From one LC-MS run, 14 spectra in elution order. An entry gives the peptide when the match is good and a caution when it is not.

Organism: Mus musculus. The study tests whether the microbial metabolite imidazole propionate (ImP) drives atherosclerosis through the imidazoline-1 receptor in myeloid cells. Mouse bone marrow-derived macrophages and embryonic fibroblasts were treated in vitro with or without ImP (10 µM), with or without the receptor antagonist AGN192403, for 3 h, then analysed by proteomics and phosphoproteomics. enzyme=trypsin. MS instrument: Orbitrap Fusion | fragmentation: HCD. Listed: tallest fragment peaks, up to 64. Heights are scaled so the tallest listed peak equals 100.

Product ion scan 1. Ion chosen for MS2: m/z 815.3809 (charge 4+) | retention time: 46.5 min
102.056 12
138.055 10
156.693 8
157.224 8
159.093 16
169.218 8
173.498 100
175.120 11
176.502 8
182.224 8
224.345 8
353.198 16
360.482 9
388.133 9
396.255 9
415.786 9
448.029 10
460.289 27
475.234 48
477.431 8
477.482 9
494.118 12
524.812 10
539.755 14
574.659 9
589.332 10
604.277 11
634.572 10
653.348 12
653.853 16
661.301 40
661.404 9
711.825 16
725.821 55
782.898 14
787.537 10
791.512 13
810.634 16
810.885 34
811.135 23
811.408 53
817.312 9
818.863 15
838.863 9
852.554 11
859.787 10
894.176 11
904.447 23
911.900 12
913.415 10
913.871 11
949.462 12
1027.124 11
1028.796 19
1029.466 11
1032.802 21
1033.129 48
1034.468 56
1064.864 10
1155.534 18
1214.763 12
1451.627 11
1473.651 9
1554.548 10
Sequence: (tmtpro)-REDEDEENEWGEEEEEQPSK(tmtpro)R at M+1 [almost certain, 99%]
Molecular formula: C122[13C]14H207N33[15N]4O55
Order not fixed by the main ion series: R1-D3, E4-D5, P18-K20
Peak assignments: imm(E) = 102.056 | imm(W) = 159.093 | y1 = 175.120 | b3²⁺ = 353.198 | y4²⁺ = 396.255 | y5²⁺ = 460.289 | b5²⁺ = 475.234 | y6²⁺ = 524.812 | b6²⁺ = 539.755 | y7²⁺ = 589.332 | b7²⁺ = 604.277 | y8²⁺ = 653.853 | b8²⁺ = 661.301 | b9²⁺ = 725.821 | y10²⁺ = 782.898 | y4 = 791.512 | precursor-H2O⁴⁺ = 810.634 | precursor-NH3⁴⁺ = 810.885 | precursor-NH3⁴⁺ 13C = 811.135 | y11²⁺ = 811.408 | b10²⁺ = 818.863 | b11-NH3²⁺ = 838.863 | y12²⁺ = 904.447 | b12²⁺ = 911.900 | b5 = 949.462

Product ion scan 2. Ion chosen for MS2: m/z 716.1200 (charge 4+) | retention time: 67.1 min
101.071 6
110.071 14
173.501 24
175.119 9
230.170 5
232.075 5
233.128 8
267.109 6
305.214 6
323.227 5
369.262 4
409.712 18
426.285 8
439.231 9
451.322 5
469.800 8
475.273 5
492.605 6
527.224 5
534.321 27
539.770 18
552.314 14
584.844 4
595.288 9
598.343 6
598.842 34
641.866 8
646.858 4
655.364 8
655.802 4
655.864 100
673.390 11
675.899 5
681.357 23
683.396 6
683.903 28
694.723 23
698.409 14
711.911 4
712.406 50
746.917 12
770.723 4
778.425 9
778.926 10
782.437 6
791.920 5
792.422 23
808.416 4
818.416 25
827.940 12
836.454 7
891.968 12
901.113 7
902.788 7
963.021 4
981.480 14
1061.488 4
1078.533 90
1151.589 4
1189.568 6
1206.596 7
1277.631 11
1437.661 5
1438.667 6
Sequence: (tmtpro)-K(tmtpro)GGSEENLC(cam)AQPYHEIYTR at M+1 [almost certain, 99%]
Molecular formula: C112[13C]14H196N30[15N]4O39S
Order not fixed by the main ion series: Y17-T18
Peak assignments: imm(Q) = 101.071 | imm(H) = 110.071 | y1 = 175.119 | internal C(cam)A = 232.075 | internal HE = 267.109 | tag ion = 305.214 | b1²⁺ = 369.262 | y6²⁺ = 409.712 | b3²⁺ = 426.285 | y3 = 439.231 | b4²⁺ = 469.800 | internal PYHE = 527.224 | b5²⁺ = 534.321 | y8²⁺ = 539.770 | y4 = 552.314 | y9-NH3²⁺ = 595.288 | b6²⁺ = 598.842 | b7-H2O²⁺ = 646.858 | b7²⁺ = 655.864 | y5 = 681.357 | b8²⁺ = 712.406 | b9²⁺ = 792.422 | y6 = 818.416 | b10²⁺ = 827.940 | b11²⁺ = 891.968 | y7 = 981.480 | y8 = 1078.533 | y9-NH3 = 1189.568 | y9 = 1206.596 | y10 = 1277.631 | y11 = 1437.661 | y11 13C = 1438.667

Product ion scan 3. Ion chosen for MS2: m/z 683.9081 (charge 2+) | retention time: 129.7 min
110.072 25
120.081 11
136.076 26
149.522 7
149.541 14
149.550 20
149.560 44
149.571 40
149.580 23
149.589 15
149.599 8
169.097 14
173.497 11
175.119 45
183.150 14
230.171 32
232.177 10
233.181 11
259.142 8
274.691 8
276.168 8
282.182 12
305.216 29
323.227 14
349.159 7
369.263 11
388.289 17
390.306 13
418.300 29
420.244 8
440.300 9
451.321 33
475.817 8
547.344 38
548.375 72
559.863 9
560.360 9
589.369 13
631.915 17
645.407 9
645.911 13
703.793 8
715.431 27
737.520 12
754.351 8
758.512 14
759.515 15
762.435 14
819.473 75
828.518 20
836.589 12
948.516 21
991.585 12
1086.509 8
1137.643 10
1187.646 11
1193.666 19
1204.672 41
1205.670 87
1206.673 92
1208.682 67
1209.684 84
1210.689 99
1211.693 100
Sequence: (tmtpro)-LEPAIYVTR at M+1 [almost certain, 99%]
Molecular formula: C57[13C]7H105N13[15N]2O17
Order not fixed by the main ion series: P3-A4
Peak assignments: imm(Y) = 136.076 | y1 = 175.119 | y2-NH3 = 259.142 | y2 = 276.168 | tag ion = 305.216 | a1 = 390.306 | b1 = 418.300 | b2 = 547.344 | b4 = 715.431 | y7 = 819.473 | b5 = 828.518 | y8 = 948.516 | b6 = 991.585

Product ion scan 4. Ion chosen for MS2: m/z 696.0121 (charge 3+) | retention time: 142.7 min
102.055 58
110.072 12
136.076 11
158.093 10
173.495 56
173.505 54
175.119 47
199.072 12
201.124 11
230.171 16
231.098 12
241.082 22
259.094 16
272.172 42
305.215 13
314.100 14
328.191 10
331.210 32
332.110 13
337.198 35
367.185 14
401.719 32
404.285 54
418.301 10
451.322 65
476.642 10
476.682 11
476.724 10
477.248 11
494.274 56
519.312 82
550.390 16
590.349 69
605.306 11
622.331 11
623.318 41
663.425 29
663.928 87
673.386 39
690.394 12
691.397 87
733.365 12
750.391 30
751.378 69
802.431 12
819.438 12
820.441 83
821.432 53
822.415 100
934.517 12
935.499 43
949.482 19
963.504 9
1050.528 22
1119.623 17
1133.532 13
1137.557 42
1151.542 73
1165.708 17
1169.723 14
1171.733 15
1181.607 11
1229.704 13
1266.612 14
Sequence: (tmtpro)-VDATEESDLAQQ(deam)YGVR [about even, 60%] or (tmtpro)-VDATEESDLAQ(deam)QYGVR [less likely, 35%]
Peak assignments (first sequence): imm(E) = 102.055 | imm(Y) = 136.076 | y1-NH3 = 158.093 | y1 = 175.119 | internal TE = 231.098 | internal EE-H2O = 241.082 | internal EE = 259.094 | tag ion = 305.215 | internal ESD-H2O = 314.100 | y3 = 331.210 | internal ESD = 332.110 | b1 = 404.285 | y4-NH3 = 477.248 | y4 = 494.274 | b2 = 519.312 | b3 = 590.349 | y5 = 623.318 | b4-H2O = 673.386 | b4 = 691.397 | y6 = 751.378 | b5-H2O = 802.431 | b5 = 820.441 | y7 = 822.415 | y8 = 935.499 | b6 = 949.482 | y9 = 1050.528 | b8-H2O = 1133.532 | y10 = 1137.557 | b8 = 1151.542 | y11 = 1266.612

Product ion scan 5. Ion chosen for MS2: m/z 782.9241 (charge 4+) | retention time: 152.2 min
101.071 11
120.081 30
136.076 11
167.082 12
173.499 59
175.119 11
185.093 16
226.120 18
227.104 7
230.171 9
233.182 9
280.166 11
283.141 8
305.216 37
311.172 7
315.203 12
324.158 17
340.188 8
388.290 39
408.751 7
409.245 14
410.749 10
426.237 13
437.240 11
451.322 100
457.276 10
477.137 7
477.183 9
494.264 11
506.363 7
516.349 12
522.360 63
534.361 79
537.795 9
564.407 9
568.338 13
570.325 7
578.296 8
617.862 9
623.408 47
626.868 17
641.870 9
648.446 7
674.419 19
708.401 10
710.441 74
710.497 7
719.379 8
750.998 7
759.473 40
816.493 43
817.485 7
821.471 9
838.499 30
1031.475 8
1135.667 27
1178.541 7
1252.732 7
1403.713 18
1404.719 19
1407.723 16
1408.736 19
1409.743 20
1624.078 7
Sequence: K(tmtpro)TPQGPPEIYSDTQFPSLQSTAK(tmtpro) [almost certain, 98%]
Molecular formula: C128[13C]14H224N30[15N]4O44
Order not fixed by the main ion series: K1-T2, P3-Q4, P7-E8, S11-Q14, P16-L18
Peak assignments: imm(Q) = 101.071 | imm(F) = 120.081 | imm(Y) = 136.076 | internal PS-H2O = 167.082 | internal PS = 185.093 | internal PQ = 226.120 | internal PE = 227.104 | internal PQG = 283.141 | tag ion = 305.216 | internal PPE = 324.158 | internal PEI = 340.188 | b5²⁺ = 408.751 | y5-H2O²⁺ = 410.749 | internal PSLQ = 426.237 | internal PPEI = 437.240 | y1 = 451.322 | b6²⁺ = 457.276 | a2 = 506.363 | b2-H2O = 516.349 | y2 = 522.360 | b2 = 534.361 | y8²⁺ = 568.338 | b8²⁺ = 570.325 | b9-H2O²⁺ = 617.862 | y3 = 623.408 | b9²⁺ = 626.868 | y9²⁺ = 641.870 | b10²⁺ = 708.401 | y4 = 710.441 | b4 = 759.473 | b5 = 816.493 | y5-NH3 = 821.471 | y5 = 838.499 | y8 = 1135.667 | b9 = 1252.732

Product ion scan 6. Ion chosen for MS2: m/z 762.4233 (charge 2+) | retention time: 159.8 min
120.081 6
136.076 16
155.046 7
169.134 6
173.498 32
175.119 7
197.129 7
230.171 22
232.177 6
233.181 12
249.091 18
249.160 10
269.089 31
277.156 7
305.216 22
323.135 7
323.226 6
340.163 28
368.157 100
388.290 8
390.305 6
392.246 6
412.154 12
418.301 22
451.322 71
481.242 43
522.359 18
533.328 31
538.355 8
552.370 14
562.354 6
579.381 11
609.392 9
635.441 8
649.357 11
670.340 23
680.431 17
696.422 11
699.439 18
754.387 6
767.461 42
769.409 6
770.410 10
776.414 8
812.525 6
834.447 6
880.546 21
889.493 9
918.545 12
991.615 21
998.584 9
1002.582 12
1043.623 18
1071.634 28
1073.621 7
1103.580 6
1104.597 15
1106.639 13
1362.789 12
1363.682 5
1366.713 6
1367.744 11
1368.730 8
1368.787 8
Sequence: (tmtpro)-DAN(deam)LYISGLPR [less likely, 25%] or (tmtpro)-HAAEMASAK(tmtpro) [less likely, 25%]
Peak assignments (first sequence): imm(Y) = 136.076 | y1 = 175.119 | tag ion = 305.216 | a1 = 392.246 | y8 = 918.545 | y10 = 1104.597

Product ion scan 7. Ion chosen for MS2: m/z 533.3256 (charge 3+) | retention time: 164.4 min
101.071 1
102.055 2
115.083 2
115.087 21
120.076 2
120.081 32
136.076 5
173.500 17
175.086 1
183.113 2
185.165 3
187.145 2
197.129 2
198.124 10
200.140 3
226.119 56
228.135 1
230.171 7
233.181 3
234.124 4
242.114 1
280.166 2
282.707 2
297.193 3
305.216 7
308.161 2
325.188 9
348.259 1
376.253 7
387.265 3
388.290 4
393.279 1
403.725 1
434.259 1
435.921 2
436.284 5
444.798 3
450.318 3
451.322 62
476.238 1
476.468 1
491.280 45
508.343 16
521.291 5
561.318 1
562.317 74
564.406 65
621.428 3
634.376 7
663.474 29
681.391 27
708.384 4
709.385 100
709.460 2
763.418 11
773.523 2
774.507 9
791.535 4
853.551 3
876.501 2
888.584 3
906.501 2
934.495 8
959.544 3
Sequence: (tmtpro)-ADAFPQVLK(tmtpro) at M+1 [almost certain, 99%]
Molecular formula: C62[13C]14H123N13[15N]4O19
Order not fixed by the main ion series: none
Peak assignments: imm(Q) = 101.071 | imm(F) = 120.081 | internal PQ-CO = 198.124 | internal QV-CO = 200.140 | internal PQ = 226.119 | internal QV = 228.135 | y2²⁺ = 282.707 | tag ion = 305.216 | internal PQV = 325.188 | a1 = 348.259 | b1 = 376.253 | y5-NH3²⁺ = 436.284 | y5²⁺ = 444.798 | y1 = 451.322 | b2 = 491.280 | b3 = 562.317 | y2 = 564.406 | y3 = 663.474 | a4 = 681.391 | b4 = 709.385 | y4-H2O = 773.523 | y4-NH3 = 774.507 | y4 = 791.535 | y5 = 888.584 | a6 = 906.501 | b6 = 934.495

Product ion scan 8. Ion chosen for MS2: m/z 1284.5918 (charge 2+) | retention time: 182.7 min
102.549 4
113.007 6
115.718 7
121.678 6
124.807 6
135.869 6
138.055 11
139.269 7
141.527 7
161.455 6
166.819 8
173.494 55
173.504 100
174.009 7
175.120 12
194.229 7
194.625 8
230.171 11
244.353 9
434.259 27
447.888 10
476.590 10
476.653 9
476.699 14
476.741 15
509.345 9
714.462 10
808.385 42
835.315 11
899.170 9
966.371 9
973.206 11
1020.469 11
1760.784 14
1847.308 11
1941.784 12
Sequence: (tmtpro)-EVC(cam)DPDIGGQILMC(cam)PQC(cam)DR at M+1 [more likely than not, 70%] or (tmtpro)-EVC(cam)DPDIGGQ(deam)ILMC(cam)PQC(cam)DR [less likely, 15%]
Peak assignments (first sequence): y1 = 175.120 | b1 = 434.259 | b4 = 808.385 | y6 = 835.315 | y7 = 966.371 | b6 = 1020.469

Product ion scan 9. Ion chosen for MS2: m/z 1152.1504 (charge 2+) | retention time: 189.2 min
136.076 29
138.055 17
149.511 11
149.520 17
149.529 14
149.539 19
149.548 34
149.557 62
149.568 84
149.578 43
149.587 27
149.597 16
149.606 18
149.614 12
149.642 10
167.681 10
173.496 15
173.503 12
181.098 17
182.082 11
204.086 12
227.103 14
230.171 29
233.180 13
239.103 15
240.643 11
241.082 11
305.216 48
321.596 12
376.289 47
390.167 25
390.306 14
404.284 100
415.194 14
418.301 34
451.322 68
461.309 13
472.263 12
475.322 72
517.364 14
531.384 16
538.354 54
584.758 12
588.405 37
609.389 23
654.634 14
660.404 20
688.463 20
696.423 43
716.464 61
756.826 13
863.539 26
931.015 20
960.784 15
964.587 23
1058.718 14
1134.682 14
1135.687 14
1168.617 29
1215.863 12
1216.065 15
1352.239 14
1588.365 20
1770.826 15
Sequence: (tmtpro)-VALQFTGLGGQTESASK(tmtpro) at M+1 [almost certain, 99%]
Molecular formula: C89[13C]14H170N22[15N]4O32
Order not fixed by the main ion series: G7-L8, G9-E13
Peak assignments: tag ion = 305.216 | a1 = 376.289 | b1 = 404.284 | y1 = 451.322 | b2 = 475.322 | y2 = 538.354 | b3 = 588.405 | y3 = 609.389 | y4 = 696.423 | b4 = 716.464 | b5 = 863.539 | b6 = 964.587 | b8 = 1134.682 | b8 13C = 1135.687 | y9 = 1168.617

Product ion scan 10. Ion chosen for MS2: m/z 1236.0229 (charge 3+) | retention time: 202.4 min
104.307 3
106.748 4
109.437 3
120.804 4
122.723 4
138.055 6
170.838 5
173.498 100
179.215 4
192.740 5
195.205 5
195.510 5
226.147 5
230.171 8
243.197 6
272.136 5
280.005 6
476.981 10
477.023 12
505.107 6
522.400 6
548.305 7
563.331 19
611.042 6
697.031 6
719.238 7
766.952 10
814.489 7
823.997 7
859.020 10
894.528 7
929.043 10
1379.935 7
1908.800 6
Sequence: (tmtpro)-GADGK(tmtpro)PPSLTLAASTPGPEETLTAATVPPPPR at M+1 [about even, 60%]
Peak assignments: b3 = 548.305 | y5 = 563.331 | b10²⁺ = 766.952 | b11-H2O²⁺ = 814.489 | b12²⁺ = 859.020 | b13²⁺ = 894.528 | b14-H2O²⁺ = 929.043

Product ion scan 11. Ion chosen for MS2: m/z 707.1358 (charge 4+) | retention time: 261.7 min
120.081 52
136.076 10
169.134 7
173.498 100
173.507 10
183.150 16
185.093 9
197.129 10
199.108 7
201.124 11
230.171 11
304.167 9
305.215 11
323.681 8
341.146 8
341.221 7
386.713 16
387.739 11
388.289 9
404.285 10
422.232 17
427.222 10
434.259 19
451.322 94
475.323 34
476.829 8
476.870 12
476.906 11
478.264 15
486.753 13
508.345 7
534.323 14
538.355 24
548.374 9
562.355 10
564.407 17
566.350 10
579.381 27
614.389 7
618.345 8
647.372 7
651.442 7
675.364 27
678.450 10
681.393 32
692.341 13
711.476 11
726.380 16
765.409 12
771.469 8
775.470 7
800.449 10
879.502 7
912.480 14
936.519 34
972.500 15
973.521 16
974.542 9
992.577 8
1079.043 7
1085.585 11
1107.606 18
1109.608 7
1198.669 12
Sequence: (tmtpro)-TQFPTLDIEVDGGVGPDTVQK(tmtpro) at M+1 [highly likely, 90%]
Molecular formula: C113[13C]14H204N26[15N]4O41
Order not fixed by the main ion series: T1-Q2, P4-T5, I8-T18
Peak assignments: imm(F) = 120.081 | tag ion = 305.215 | internal PTLD = 427.222 | y1 = 451.322 | b2 = 534.323 | y2-NH3 = 562.355 | y2 = 579.381 | y3 = 678.450 | b3 = 681.393 | y16²⁺ = 973.521 | b6 = 992.577 | b7 = 1107.606

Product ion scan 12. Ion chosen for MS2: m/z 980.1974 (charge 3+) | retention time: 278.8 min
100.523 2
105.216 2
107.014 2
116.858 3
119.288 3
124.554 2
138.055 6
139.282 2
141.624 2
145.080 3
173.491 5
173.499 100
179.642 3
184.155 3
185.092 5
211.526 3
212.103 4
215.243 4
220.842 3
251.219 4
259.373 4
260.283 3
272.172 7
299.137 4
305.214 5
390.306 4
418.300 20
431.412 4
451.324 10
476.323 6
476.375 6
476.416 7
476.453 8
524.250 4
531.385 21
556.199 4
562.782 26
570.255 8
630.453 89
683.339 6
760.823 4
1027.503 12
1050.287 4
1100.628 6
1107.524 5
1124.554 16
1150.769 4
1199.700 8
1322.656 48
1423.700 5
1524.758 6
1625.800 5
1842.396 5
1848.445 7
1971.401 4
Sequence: (tmtpro)-LIVPNSN(deam)GVITTTPTPPGQYFYPR at M+1 [more likely than not, 80%] or (tmtpro)-LIVPN(deam)SNGVITTTPTPPGQYFYPR at M+1 [less likely, 10%]
Peak assignments (first sequence): internal PN = 212.103 | y2 = 272.172 | internal PNS = 299.137 | tag ion = 305.214 | a1 = 390.306 | b1 = 418.300 | b2 = 531.385 | y9²⁺ = 562.782 | internal PNSN(deam)GV = 570.255 | b3 = 630.453 | y8 = 1027.503 | b8 = 1100.628 | y9-NH3 = 1107.524 | y9 = 1124.554 | b9 = 1199.700 | y11 = 1322.656 | y12 = 1423.700 | y13 = 1524.758 | y14 = 1625.800

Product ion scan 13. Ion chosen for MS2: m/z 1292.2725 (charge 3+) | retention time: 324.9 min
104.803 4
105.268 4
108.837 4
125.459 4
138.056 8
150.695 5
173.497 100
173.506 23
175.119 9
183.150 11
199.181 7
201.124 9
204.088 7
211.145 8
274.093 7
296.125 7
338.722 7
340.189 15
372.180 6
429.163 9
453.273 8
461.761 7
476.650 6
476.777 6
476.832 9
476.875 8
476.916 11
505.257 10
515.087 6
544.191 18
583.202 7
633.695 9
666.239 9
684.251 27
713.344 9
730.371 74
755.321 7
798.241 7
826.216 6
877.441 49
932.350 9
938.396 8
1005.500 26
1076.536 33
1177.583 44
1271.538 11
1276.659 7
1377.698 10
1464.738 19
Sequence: VTEDENDEPIEIPSEDDGTVLLSTVTAQFPGAC(cam)GLR [highly likely, 90%]
Molecular formula: C164H260N42O64S
Order not fixed by the main ion series: V1-T2, E3-E8, P9-E11, I12-L22, P30-A32, C33-L35
Peak assignments: y1 = 175.119 | internal PI-CO = 183.150 | b2 = 201.124 | internal PI = 211.145 | internal EPI = 340.189 | internal PSED = 429.163 | internal PIEI = 453.273 | y4 = 505.257 | internal PSEDD = 544.191 | y7-NH3 = 713.344 | y7 = 730.371 | y8 = 877.441 | b8 = 932.350 | y9 = 1005.500 | y10 = 1076.536 | y11 = 1177.583 | b11 = 1271.538 | y12 = 1276.659 | y13 = 1377.698 | y14 = 1464.738

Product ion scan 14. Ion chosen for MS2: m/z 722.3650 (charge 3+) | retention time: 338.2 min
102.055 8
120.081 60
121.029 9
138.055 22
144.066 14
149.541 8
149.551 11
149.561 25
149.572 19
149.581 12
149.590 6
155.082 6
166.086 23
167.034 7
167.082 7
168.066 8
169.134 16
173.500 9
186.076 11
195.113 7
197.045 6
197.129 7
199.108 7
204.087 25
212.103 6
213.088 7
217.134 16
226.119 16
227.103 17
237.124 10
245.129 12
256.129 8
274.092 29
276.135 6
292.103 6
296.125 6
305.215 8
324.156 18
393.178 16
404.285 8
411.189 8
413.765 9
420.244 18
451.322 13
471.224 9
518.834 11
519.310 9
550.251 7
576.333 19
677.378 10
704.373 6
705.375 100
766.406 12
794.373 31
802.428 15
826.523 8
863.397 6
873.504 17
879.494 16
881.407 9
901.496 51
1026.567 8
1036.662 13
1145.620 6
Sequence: (tmtpro)-DVGEPVPFPEPPESFAF [almost certain, 99%]
Molecular formula: C97[13C]7H146N18[15N]2O30
Order not fixed by the main ion series: P7-F8, P9-E10, P11-E13, S14-F15
Peak assignments: imm(E) = 102.055 | imm(F) = 120.081 | y1 = 166.086 | y2 = 237.124 | tag ion = 305.215 | internal PEP = 324.156 | internal PPES = 411.189 | b1 = 420.244 | y4 = 471.224 | b2 = 519.310 | internal PEPPE = 550.251 | b3 = 576.333 | a4 = 677.378 | b4 = 705.375 | y7 = 794.373 | b5 = 802.428 | a6 = 873.504 | b6 = 901.496 | b8 = 1145.620